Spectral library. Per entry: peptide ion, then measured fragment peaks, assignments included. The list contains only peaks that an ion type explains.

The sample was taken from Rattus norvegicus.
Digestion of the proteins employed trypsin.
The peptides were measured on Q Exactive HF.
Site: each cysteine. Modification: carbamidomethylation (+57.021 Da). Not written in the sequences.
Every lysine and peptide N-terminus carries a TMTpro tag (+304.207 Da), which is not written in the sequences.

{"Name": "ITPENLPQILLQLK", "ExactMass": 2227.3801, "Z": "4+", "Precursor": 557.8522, "mz": [198.124, 199.108, 199.180, 214.155, 226.118, 227.102, 227.175, 242.150, 305.214, 323.135, 339.202, 341.145, 355.234, 390.303, 418.298, 451.320, 452.286, 454.229, 491.351, 501.335, 519.346, 564.404, 565.370, 598.388, 674.452, 675.436, 679.341, 692.462, 693.425, 717.446, 745.441, 788.519, 805.547, 831.489, 841.469, 859.483, 901.604, 918.630, 944.572, 954.558, 955.544, 972.568, 1031.714, 1069.620, 1180.655, 1197.679, 1256.826, 1310.763], "height": [10.48, 5.15, 4.32, 4.63, 79.98, 10.08, 4.68, 8.37, 12.56, 2.40, 50.98, 23.75, 4.21, 11.59, 47.83, 89.89, 24.67, 4.15, 2.97, 22.66, 100.00, 64.45, 8.58, 3.34, 10.07, 22.14, 7.00, 30.00, 3.27, 5.86, 49.58, 2.85, 26.17, 8.89, 7.25, 91.16, 2.64, 14.38, 7.57, 3.86, 11.24, 67.04, 6.88, 2.61, 5.04, 4.11, 2.41, 3.60], "annotation": ["internal PQ-CO", "internal TP", "internal IL-CO", "internal QI-CO", "internal PQ", "internal PE", "internal IL", "internal QI", "tag ion", "internal PEN-H2O", "internal LPQ", "internal PEN", "internal QIL", "a1", "b1", "y1", "internal LPQI", "internal PENL", "a2", "b2-H2O", "b2", "y2", "internal PQILL", "b3-H2O", "y3-H2O", "y3-NH3", "internal PENLPQ", "y3", "internal PQILLQ", "a4", "b4", "y4-NH3", "y4", "a5", "b5-H2O", "b5", "y5-NH3", "y5", "a6", "b6-H2O", "b6-NH3", "b6", "y6", "b7", "b8-NH3", "b8", "y8", "b9"]}
How sure: 99%

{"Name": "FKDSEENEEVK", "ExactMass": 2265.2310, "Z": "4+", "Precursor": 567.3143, "mz": [305.214, 451.320, 550.388, 661.420, 679.431, 884.585, 999.612, 1058.642, 1068.634, 1086.644, 1187.692, 1215.686, 1316.735, 1344.729, 1430.774, 1441.751, 1458.772, 1570.791, 1587.813, 1699.832], "height": [8.37, 100.00, 30.35, 5.56, 6.16, 6.46, 17.59, 4.44, 4.25, 7.74, 6.22, 22.71, 3.73, 22.07, 2.72, 2.77, 21.19, 2.96, 17.88, 3.85], "annotation": ["tag ion", "y1", "y2", "y3-H2O", "y3", "b2", "b3", "a4", "b4-H2O", "b4", "a5", "b5", "a6", "b6", "a7", "b7-NH3", "b7", "b8-NH3", "b8", "b9-NH3"]}
How sure: 99%

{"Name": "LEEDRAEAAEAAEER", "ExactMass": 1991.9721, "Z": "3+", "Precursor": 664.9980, "mz": [112.087, 158.092, 175.119, 287.135, 304.162, 305.214, 418.298, 504.241, 547.340, 575.278, 676.384, 704.320, 775.358, 791.410, 846.394, 930.487, 947.511, 975.438, 1001.522, 1046.475, 1147.590, 1185.547, 1202.575, 1289.666, 1317.601, 1418.708, 1446.645, 1489.745, 1558.661, 1560.782, 1661.831, 1689.824, 1992.979], "height": [1.82, 2.96, 15.59, 2.07, 17.20, 6.86, 2.80, 1.71, 3.77, 8.47, 5.19, 3.82, 6.43, 5.04, 10.66, 2.29, 2.11, 5.03, 3.23, 9.39, 1.65, 2.86, 17.85, 2.19, 14.47, 11.19, 4.53, 9.30, 2.20, 7.87, 3.54, 11.04, 100.00], "annotation": ["R-NH3 immonium", "y1-NH3", "y1", "y2-NH3", "y2", "tag ion", "b1", "y4", "b2", "y5", "b3", "y6", "y7", "b4", "y8", "b5-NH3", "b5", "y9", "b6-NH3", "y10", "b7", "y11-NH3", "y11", "b9", "y12", "b10", "y13", "b11", "y14-NH3", "b12", "a13", "b13", "prec"]}
How sure: 99%